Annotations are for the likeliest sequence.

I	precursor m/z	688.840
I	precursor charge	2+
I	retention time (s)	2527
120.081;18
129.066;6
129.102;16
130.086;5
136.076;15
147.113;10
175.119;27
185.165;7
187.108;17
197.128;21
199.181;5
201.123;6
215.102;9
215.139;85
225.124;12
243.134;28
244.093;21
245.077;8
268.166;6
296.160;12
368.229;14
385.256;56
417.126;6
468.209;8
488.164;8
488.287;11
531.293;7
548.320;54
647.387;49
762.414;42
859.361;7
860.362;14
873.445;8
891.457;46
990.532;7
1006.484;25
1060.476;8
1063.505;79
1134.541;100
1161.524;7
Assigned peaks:
175.119 → y1
385.256 → y3
548.320 → y4
647.387 → y5
762.414 → y6
891.457 → y7
1006.484 → y8
1063.505 → y9
1134.541 → y10
243.134 → b2
368.229 → y3-17
531.293 → y4-17
873.445 → y7-18
225.124 → b2-18
296.160 → b3-18
468.209 → b5-18
215.139 → a2
129.066 → int(AG)
187.108 → int(DV-28)
215.102 → int(DV)
244.093 → int(AGD)
245.077 → int(DE)
417.126 → int(GDED)
136.076 → immonium Y
Sequence: ELAGDEDVYPLR (prob. 99%)
Theoretical neutral mass: 1375.6620 Da
Explained intensity: 83%
Bonds covered: 9 of 11
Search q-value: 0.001

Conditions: The proteins were cleaved with trypsin. Note that the instrument was Orbitrap Fusion Lumos.